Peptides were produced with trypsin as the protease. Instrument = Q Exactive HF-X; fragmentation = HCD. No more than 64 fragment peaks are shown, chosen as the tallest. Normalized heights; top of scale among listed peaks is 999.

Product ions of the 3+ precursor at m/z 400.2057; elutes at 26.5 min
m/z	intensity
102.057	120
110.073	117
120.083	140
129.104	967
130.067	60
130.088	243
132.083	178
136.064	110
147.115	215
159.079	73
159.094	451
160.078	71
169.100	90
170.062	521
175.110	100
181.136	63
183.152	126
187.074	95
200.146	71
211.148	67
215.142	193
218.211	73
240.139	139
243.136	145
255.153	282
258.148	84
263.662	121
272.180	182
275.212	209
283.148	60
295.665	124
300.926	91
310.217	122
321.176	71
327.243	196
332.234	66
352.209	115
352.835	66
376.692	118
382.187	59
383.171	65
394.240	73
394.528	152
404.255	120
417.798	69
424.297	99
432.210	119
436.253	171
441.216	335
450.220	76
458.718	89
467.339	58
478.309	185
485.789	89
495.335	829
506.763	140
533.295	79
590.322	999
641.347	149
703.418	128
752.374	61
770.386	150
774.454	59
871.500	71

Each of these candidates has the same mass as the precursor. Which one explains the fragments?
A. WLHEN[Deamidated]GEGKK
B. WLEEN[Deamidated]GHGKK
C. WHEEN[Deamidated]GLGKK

B, that is, WLEEN[Deamidated]GHGKK. The number of matched b and y ions is 5 for A, 9 for B and 4 for C.

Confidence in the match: confident, 99%
Annotation: 102.057 is immonium E; 110.073 is immonium H; 129.104 is y1-H2O; 130.088 is y1-NH3; 147.115 is y1; 159.094 is immonium W; 263.662 is y5++; 272.180 is a2; 275.212 is y2; 321.176 is y6++; 332.234 is y3; 376.692 is y7-H2O++; 394.528 is prec-NH3+++; 441.216 is y8-H2O++; 450.220 is y8++; 506.763 is y9++; 641.347 is y6; 752.374 is y7-H2O; 770.386 is y7